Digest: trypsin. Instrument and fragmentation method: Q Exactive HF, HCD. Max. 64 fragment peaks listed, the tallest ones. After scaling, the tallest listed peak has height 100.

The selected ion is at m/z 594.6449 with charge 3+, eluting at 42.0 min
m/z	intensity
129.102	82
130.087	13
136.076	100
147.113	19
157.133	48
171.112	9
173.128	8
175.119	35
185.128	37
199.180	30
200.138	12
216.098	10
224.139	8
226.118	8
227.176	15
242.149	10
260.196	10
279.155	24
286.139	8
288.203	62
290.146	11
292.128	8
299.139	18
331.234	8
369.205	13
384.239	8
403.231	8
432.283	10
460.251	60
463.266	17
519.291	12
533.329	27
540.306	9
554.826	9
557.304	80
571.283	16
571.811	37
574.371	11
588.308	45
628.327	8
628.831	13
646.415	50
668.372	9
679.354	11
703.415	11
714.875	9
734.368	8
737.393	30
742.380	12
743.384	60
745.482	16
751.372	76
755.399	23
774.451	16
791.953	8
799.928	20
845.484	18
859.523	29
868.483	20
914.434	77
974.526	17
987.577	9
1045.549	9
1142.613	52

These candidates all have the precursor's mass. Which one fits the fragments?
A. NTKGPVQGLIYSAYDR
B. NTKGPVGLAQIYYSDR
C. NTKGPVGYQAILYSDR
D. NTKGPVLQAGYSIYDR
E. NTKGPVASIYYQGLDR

NTKGPVASIYYQGLDR, option E.

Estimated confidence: almost certain, 99%
Fragment matches: {"imm Y": 136.076, "y1": 175.119, "b2": 216.098, "int. GLD": 286.139, "y2": 290.146, "b8-18(2+)": 369.205, "y3": 403.231, "y4": 460.251, "y5-17": 571.283, "y5": 588.308, "b7": 668.372, "b8-18": 737.393, "y6": 751.372, "b8": 755.399, "b9": 868.483, "y7": 914.434}
Further peaks fit a co-eluting peptide: AKKPQELQNVLTTALK, 3+, precursor 594.69. Ions: y1 147.113, b2 200.138, y2 260.196, y3 331.234, y4 432.283, y5 533.329, y6 646.415, y7 745.482, y8 859.523, y9 987.577